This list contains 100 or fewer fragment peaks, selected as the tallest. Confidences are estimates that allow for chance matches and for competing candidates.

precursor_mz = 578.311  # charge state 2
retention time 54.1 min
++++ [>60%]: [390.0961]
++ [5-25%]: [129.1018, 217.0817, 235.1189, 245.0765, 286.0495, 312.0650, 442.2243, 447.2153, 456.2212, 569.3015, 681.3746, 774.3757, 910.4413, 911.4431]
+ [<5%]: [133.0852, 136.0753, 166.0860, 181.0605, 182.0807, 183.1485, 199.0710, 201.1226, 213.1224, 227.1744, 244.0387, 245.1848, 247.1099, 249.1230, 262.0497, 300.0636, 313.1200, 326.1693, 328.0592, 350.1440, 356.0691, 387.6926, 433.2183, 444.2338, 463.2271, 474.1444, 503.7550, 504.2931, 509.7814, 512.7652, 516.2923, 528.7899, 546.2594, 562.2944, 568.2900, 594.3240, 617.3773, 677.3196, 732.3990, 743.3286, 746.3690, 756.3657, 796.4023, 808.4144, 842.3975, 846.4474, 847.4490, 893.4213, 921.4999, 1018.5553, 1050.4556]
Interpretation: HPLDVPDHII
Probability: 99%
Calculated mass: 1154.6084 Da; Protein: Sickle tail protein homolog (KIAA1217, Q5T5P2); Location: 413-422; Species: Homo sapiens
Peak labels:
ion	m/z
b8²⁺	456.2212
b8	911.4431
b7	774.3757
b8-H2O²⁺	447.2153
b2	235.1189
precursor-H2O²⁺	569.3015
b7-H2O	756.3657
b8-H2O	893.4213
b7²⁺	387.6926
y9	1018.5553
y5	594.3240
b9²⁺	512.7652
y9²⁺	509.7814
y2-H2O	227.1744
b4	463.2271
y2	245.1848
y8	921.4999
b9-H2O²⁺	503.7550
b5	562.2944
y7	808.4144
internal PDH	350.1440
internal PLD	326.1693

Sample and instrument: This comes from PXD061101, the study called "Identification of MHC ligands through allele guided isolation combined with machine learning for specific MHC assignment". The sample was taken from Homo sapiens. Conditions of this sample: strain: LP-1; material: cell line MHC class I immunopeptides; extract: sequential acetonitrile elution (mix). No enzymatic digestion preceded the measurement of these peptides. The measurements used Q Exactive as the mass spectrometer and HCD for fragmentation.